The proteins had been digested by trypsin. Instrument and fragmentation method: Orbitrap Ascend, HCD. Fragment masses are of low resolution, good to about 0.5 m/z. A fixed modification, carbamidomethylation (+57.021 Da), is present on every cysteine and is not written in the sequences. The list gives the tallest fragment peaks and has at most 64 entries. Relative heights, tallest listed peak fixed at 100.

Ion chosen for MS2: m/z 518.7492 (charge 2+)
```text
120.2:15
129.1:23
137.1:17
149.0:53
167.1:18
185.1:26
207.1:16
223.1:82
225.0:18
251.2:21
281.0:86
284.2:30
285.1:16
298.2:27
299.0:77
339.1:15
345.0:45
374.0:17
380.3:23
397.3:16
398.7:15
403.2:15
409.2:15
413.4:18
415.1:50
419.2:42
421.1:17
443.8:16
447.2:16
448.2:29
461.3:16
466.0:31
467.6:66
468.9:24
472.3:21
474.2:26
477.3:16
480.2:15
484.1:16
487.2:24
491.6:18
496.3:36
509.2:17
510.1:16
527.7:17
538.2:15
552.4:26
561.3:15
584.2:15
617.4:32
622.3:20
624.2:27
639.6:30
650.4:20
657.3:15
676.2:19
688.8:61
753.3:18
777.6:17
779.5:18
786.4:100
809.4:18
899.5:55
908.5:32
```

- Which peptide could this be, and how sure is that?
  HIEEDEVR(+10.01) (confidence 99%)

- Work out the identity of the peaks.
  y_6 786.4; a_2 223.1; y_7 899.5; y_2 284.2; b_5 624.2; y_1 185.1; b_2 251.2; b_6 753.3; y_1-18 167.1; b_4 509.2; y_5 657.3

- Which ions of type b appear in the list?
  b2, b4, b5 and b6.

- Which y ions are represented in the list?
  y1, y2, y5, y6 and y7.